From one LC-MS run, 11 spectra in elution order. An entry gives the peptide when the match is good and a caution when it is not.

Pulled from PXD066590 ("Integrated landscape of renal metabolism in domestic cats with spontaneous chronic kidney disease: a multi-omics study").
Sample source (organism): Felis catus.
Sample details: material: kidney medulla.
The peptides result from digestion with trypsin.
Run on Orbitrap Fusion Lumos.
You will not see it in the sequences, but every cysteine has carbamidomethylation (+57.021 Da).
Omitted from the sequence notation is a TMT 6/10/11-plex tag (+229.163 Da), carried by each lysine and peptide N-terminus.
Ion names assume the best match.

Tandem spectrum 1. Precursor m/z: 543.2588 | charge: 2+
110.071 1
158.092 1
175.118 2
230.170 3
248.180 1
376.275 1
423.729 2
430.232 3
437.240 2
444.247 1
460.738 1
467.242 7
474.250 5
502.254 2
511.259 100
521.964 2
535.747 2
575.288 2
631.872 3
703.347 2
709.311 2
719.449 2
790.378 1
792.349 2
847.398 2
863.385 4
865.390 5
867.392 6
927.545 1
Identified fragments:
* 175.118 = y1
* 709.311 = y6
* 158.092 = y1-17
* 444.247 = b2-64
* 575.288 = b3-64
* 703.347 = b4-64
* 790.378 = b5-64
* 847.398 = b6-64
* 511.259 = prec-64^2
* 230.170 = intact tag
Call: M(+15.99)MMQSGR (prob. 80%) / something unlisted (prob. 20%)

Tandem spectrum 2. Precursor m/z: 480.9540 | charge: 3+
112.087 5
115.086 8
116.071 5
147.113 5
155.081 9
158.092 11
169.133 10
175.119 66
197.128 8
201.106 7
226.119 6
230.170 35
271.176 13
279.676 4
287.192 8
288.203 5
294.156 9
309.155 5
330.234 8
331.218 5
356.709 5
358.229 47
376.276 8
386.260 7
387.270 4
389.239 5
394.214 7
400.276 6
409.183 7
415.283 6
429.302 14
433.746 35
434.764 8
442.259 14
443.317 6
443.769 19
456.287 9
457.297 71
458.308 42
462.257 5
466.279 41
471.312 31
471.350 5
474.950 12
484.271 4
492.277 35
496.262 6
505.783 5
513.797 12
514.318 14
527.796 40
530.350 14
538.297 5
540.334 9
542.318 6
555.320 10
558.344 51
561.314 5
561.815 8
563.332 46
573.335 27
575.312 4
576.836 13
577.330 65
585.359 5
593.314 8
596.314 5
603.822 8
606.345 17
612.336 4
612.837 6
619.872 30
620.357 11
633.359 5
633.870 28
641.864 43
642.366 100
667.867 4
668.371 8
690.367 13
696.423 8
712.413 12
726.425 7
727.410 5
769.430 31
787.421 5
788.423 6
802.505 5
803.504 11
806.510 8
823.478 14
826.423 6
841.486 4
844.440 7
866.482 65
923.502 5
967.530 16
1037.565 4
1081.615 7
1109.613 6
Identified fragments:
* 175.119 = y1
* 288.203 = y2
* 387.270 = y3
* 458.308 = y4
* 573.335 = y5
* 442.259 = y8^2
* 542.318 = y10^2
* 287.192 = b1
* 358.229 = b2
* 457.297 = b3
* 558.344 = b4
* 712.413 = b6
* 434.764 = b7^2
* 492.277 = b8^2
* 527.796 = b9^2
* 577.330 = b10^2
* 633.870 = b11^2
* 158.092 = y1-17
* 271.176 = y2-17
* 555.320 = y5-18
* 356.709 = y6-17^2
* 769.430 = y7-17
* 866.482 = y8-17
* 433.746 = y8-17^2
* 967.530 = y9-17
* 484.271 = y9-17^2
* 540.334 = b4-18
* 1037.565 = b9-17
* 330.234 = a2
* 429.302 = a3
* 530.350 = a4
* 474.950 = prec-18^3
* 155.081 = int PG
* 596.314 = int PGRDAV
* 112.087 = imm(R-17)
* 230.170 = intact tag
Call: GAVTPGRDAVLR (prob. 99%)
Share of listed intensity explained: 54%; Cleavages seen: 10 of 11; Protein: Ig-like domain-containing protein (A1BG, A0ABI8APP3)

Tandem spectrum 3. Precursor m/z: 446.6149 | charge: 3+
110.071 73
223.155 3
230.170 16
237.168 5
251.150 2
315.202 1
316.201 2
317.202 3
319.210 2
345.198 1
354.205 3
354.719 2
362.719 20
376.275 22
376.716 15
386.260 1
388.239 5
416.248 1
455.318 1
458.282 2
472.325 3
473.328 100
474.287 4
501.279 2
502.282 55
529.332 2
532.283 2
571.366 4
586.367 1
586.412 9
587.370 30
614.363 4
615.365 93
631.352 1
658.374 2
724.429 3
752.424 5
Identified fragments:
* 376.275 = y1
* 473.328 = y2
* 237.168 = y2^2
* 586.412 = y3
* 317.202 = b1
* 388.239 = b2
* 502.282 = b3
* 615.365 = b4
* 752.424 = b5
* 376.716 = b5^2
* 455.318 = y2-18
* 474.287 = a3
* 587.370 = a4
* 724.429 = a5
* 223.155 = int LH-28
* 251.150 = int LH
* 110.071 = imm(H)
* 230.170 = intact tag
Call: SANLHLPK (prob. 99%)
Share of listed intensity explained: 89%; Cleavages seen: 7 of 7

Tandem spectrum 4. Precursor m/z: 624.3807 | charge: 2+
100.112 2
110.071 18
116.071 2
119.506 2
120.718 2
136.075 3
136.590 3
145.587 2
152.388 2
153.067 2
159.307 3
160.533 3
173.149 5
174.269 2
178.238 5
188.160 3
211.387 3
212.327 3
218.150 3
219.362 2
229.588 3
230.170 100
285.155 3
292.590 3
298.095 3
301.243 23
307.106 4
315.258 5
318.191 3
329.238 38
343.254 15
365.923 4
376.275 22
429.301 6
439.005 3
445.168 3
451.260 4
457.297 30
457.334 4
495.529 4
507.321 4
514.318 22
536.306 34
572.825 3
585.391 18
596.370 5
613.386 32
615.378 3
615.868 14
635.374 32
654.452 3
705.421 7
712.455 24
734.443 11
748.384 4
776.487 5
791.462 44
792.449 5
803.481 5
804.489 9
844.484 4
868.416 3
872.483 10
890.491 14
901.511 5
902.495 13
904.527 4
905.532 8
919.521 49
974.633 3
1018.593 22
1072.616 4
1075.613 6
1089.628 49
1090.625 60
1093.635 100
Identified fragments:
* 376.275 = y1
* 536.306 = y2
* 635.374 = y3
* 734.443 = y4
* 791.462 = y5
* 919.521 = y6
* 329.238 = b1
* 457.297 = b2
* 514.318 = b3
* 613.386 = b4
* 712.455 = b5
* 872.483 = b6
* 902.495 = y6-17
* 301.243 = a1
* 429.301 = a2
* 585.391 = a4
* 615.378 = prec-18^2
* 615.868 = prec-17^2
* 285.155 = int QGV
* 230.170 = intact tag
Call: VQGVVCK (prob. 99%)
Share of listed intensity explained: 53%; Cleavages seen: 6 of 6; Protein: Cytosolic fatty-acid binding proteins domain-containing protein (RBP1, A0ABI7XRT8)

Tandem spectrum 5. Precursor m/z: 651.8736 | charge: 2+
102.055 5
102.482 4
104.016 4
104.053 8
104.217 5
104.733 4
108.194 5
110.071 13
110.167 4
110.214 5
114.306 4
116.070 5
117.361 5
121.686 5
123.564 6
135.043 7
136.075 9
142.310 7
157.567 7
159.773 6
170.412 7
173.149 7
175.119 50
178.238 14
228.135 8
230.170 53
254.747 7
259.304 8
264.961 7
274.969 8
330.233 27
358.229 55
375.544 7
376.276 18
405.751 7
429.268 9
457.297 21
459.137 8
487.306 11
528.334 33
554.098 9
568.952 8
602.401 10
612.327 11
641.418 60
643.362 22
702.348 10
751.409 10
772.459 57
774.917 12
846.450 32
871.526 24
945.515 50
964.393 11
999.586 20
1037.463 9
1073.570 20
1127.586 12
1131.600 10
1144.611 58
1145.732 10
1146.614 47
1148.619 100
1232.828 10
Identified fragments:
* 175.119 = y1
* 846.450 = y7
* 945.515 = y8
* 358.229 = b1
* 457.297 = b2
* 528.334 = b3
* 641.418 = b4
* 772.459 = b5
* 871.526 = b6
* 999.586 = b7
* 330.233 = a1
* 643.362 = prec-17^2
* 228.135 = int VQ
* 102.055 = imm(E)
* 104.053 = imm(M)
* 230.170 = intact tag
Call: QVALMVQER (prob. 99%)
Share of listed intensity explained: 47%; Cleavages seen: 8 of 8; Protein: aldehyde dehydrogenase (NAD(+)) (ALDH7A1, A0ABI7ZYH5)

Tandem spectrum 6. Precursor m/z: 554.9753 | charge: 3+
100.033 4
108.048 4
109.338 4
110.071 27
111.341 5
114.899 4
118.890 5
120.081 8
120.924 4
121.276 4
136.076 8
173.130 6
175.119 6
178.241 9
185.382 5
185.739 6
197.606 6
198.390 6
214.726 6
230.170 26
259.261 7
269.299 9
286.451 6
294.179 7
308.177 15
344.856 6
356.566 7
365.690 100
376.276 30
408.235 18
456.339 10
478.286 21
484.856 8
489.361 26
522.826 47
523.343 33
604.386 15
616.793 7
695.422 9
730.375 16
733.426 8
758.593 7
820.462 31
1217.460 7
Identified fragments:
* 376.276 = y1
* 489.361 = y2
* 604.386 = y3
* 733.426 = y4
* 820.462 = y5
* 478.286 = b2
* 308.177 = b3^2
* 730.375 = b4
* 365.690 = b4^2
* 110.071 = imm(H)
* 120.081 = imm(F)
* 230.170 = intact tag
Call: TFHDISEDLK (prob. 99%)
Share of listed intensity explained: 53%; Cleavages seen: 8 of 9; Protein: Transmembrane protein 245 (TMEM245, A0ABI7WJ59)

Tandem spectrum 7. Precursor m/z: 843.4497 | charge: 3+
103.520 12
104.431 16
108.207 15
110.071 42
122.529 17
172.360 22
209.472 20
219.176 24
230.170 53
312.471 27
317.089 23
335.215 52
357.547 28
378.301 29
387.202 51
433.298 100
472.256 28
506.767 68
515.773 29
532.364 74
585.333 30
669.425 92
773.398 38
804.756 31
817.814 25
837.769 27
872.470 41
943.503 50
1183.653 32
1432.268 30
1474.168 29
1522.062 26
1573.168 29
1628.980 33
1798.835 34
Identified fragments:
* 433.298 = y2
* 532.364 = y3
* 669.425 = y4
* 335.215 = y4^2
* 1183.653 = y10
* 585.333 = b3
* 773.398 = b5
* 387.202 = b5^2
* 872.470 = b6
* 943.503 = b7
* 472.256 = b7^2
* 515.773 = b8^2
* 506.767 = b8-18^2
* 837.769 = prec-17^3
* 110.071 = imm(H)
* 230.170 = intact tag
Call: HAFMGVASVESASGEAVHVGK (prob. 90%)
Share of listed intensity explained: 63%; Cleavages seen: 9 of 20; Protein: Alpha-2-HS-glycoprotein (AHSG, A0ABI7YYG7)

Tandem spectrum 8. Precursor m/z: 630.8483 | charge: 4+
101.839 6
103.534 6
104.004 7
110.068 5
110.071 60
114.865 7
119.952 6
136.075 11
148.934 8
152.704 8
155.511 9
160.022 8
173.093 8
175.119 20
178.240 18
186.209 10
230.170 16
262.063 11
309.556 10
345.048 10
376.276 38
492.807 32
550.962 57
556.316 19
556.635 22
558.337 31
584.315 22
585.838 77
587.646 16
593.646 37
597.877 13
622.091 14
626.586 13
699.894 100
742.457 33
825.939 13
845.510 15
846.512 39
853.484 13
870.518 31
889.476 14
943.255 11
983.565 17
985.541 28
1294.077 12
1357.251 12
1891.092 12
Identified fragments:
* 175.119 = y1
* 558.337 = y5
* 742.457 = y7
* 870.518 = y8
* 985.541 = y9
* 492.807 = b7^2
* 585.838 = b9^2
* 699.894 = b11^2
* 825.939 = b13^2
* 550.962 = b13^3
* 593.646 = b14^3
* 853.484 = y8-17
* 626.586 = prec-17^4
* 110.071 = imm(H)
* 230.170 = intact tag
Call: RIVITGDADIDHDQALAQAIR (prob. 90%)
Share of listed intensity explained: 57%; Cleavages seen: 8 of 20; Protein: FERM domain-containing protein (EPB41L2, A0ABI7X4X9)

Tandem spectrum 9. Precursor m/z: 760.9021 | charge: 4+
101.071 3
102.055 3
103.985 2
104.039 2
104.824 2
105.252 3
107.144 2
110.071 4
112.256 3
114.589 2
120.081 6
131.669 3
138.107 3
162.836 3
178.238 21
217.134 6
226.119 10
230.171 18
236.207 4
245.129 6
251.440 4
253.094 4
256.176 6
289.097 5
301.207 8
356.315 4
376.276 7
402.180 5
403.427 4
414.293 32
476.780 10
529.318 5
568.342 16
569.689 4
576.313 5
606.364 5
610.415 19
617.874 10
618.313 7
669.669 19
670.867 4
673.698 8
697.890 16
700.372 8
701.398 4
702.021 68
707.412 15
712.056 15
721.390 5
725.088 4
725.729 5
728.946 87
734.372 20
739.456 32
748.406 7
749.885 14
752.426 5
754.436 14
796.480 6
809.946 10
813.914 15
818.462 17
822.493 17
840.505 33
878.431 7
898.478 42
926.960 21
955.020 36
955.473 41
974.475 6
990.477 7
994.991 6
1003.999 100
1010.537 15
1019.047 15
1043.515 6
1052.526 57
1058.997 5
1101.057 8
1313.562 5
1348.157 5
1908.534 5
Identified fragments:
* 990.477 = y9
* 749.885 = y14^2
* 813.914 = y16^2
* 878.431 = y17^2
* 926.960 = y18^2
* 618.313 = y18^3
* 955.473 = y19^2
* 1003.999 = y20^2
* 669.669 = y20^3
* 1052.526 = y21^2
* 702.021 = y21^3
* 1101.057 = y22^2
* 734.372 = y22^3
* 301.207 = b1
* 414.293 = b2
* 610.415 = b4
* 739.456 = b5
* 840.505 = b6
* 994.991 = y20-18^2
* 1043.515 = y21-18^2
* 822.493 = b6-18
* 226.119 = int GAP
* 289.097 = int GAC
* 102.055 = imm(E)
* 120.081 = imm(F)
* 230.171 = intact tag
Call: ALPVETPPPGPEGAPSAPRPVPGACFSR (prob. 90%)
Share of listed intensity explained: 52%; Cleavages seen: 13 of 27; Protein: Selenoprotein O (SELENOO, A0ABI7ZX50)

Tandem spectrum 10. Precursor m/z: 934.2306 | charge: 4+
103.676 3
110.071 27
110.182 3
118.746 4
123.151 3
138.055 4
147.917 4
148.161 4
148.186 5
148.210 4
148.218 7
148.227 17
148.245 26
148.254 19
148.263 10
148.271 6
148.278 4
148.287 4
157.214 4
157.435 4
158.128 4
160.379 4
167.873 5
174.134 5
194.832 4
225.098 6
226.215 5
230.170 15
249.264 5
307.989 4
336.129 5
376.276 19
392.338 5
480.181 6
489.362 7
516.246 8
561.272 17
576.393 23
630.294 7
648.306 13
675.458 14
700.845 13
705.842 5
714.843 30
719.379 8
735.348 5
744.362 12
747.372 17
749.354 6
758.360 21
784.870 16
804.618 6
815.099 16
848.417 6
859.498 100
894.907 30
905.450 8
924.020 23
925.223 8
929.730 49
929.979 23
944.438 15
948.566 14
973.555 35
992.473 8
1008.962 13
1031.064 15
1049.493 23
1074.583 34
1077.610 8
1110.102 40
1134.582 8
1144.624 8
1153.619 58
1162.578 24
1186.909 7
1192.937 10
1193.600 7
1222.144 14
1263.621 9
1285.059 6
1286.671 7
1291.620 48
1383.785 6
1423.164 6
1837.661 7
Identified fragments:
* 376.276 = y1
* 489.362 = y2
* 576.393 = y3
* 675.458 = y4
* 948.566 = y6
* 1077.610 = y7
* 859.498 = y11^2
* 924.020 = y12^2
* 973.555 = y13^2
* 1031.064 = y14^2
* 1074.583 = y15^2
* 1110.102 = y16^2
* 1153.619 = y17^2
* 1222.144 = y18^2
* 815.099 = y18^3
* 1286.671 = y19^2
* 561.272 = b3
* 648.306 = b4
* 747.372 = b5
* 848.417 = b6
* 905.450 = b7
* 992.473 = b8
* 1049.493 = b9
* 1162.578 = b10
* 1291.620 = b11
* 714.843 = b12^2
* 758.360 = b13^2
* 894.907 = b16^2
* 944.438 = b17^2
* 1008.962 = b18^2
* 630.294 = b4-18
* 705.842 = b12-18^2
* 749.354 = b13-18^2
* 784.870 = b14-18^2
* 719.379 = a5
* 1134.582 = a10
* 1263.621 = a11
* 929.730 = prec-18^4
* 929.979 = prec-17^4
* 225.098 = int HS
* 110.071 = imm(H)
* 230.170 = intact tag
Call: SEDSVTGSGLEHSASDVEPGKEESWVSIK (prob. 99%)
Share of listed intensity explained: 75%; Cleavages seen: 22 of 28; Protein: A kinase-anchoring proteins AKAP-5 and AKAP-12 calmodulin (CaM)-binding domain-containing protein (AKAP12, A0ABI7Y1Y1)

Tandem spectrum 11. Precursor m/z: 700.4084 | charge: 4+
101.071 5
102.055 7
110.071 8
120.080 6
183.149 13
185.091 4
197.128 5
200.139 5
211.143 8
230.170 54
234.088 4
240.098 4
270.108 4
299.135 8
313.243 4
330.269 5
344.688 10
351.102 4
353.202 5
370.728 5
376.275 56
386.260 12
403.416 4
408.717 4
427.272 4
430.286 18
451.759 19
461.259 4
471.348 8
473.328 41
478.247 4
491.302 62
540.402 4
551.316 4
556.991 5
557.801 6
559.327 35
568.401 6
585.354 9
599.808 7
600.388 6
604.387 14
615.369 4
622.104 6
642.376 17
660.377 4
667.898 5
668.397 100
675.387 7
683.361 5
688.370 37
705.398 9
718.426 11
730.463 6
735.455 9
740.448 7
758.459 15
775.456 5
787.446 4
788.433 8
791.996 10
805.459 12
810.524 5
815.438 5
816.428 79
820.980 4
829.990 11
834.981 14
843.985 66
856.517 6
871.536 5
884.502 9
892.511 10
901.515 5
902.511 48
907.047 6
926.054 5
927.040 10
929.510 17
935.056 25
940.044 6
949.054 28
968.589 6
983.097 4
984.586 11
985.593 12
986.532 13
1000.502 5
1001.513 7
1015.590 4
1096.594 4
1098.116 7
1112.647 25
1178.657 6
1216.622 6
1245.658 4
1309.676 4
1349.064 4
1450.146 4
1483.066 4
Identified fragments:
* 376.275 = y1
* 491.302 = y2
* 604.387 = y3
* 718.426 = y4
* 805.459 = y5
* 902.511 = y6
* 451.759 = y6^2
* 1015.590 = y7
* 1112.647 = y8
* 735.455 = y9^2
* 791.996 = y10^2
* 856.517 = y11^2
* 907.047 = y12^2
* 430.286 = b2
* 559.327 = b3
* 688.370 = b4
* 816.428 = b5
* 929.510 = b6
* 986.532 = b7
* 1216.622 = b9
* 843.985 = b11^2
* 892.511 = b12^2
* 949.054 = b13^2
* 1098.116 = b16^2
* 787.446 = y5-18
* 788.433 = y5-17
* 884.502 = y6-18
* 927.040 = y13-17^2
* 983.097 = y14-18^2
* 834.981 = b11-18^2
* 940.044 = b13-18^2
* 660.377 = a4
* 901.515 = a6
* 183.149 = int PI-28
* 185.091 = int PS
* 211.143 = int PI
* 299.135 = int PSN
* 471.348 = int IK
* 568.401 = int IKP
* 600.388 = int EIK
* 101.071 = imm(Q)
* 102.055 = imm(E)
* 230.170 = intact tag
Call: SIEEQLGTEIKPIPSNIDK (prob. 99%)
Share of listed intensity explained: 61%; Cleavages seen: 17 of 18; Protein: RNA helicase (DDX6, A0ABI7XQP8)